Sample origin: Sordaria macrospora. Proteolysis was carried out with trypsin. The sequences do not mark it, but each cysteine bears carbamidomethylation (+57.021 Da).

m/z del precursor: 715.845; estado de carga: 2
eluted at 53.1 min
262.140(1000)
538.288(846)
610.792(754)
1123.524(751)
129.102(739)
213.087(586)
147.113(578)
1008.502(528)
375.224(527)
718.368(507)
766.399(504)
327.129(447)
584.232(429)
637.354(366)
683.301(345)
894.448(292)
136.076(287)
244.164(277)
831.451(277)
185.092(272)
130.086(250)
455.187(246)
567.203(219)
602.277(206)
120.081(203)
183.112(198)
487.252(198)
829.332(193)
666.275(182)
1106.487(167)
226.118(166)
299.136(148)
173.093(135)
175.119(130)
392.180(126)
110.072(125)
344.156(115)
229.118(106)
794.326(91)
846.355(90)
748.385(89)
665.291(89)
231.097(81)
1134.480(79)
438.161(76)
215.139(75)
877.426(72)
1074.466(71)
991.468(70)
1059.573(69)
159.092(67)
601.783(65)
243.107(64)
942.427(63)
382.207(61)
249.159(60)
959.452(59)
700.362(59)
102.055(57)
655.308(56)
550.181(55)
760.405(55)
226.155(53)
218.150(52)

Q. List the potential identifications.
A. {"(pyro)-QVPDNQEVYIDK": "high"}

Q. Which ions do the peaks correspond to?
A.
- y1, 147.113
- y2, 262.140
- y3, 375.224
- y4, 538.288
- y5, 637.354
- y6, 766.399
- y7, 894.448
- y8, 1008.502
- y9, 1123.524
- y10++, 610.792
- b6, 665.291
- b7, 794.326
- y1-H2O, 129.102
- y1-NH3, 130.086
- y6-H2O, 748.385
- y7-NH3, 877.426
- y8-NH3, 991.468
- y9-NH3, 1106.487
- y10-H2O++, 601.783
- y10-NH3++, 602.277
- a2, 183.112
- internal PD-CO, 185.092
- internal PD, 213.087
- internal EV, 229.118
- internal NQ, 243.107
- internal PDN, 327.129
- internal EVY, 392.180
- internal PDNQ, 455.187
- internal PDNQE, 584.232
- internal PDNQEV, 683.301
- E immonium, 102.055
- Y immonium, 136.076

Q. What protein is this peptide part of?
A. Ran guanine nucleotide release factor (SMACR_05916, A0A8S8ZTW3), residues 30 to 41.

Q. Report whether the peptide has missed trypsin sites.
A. None present.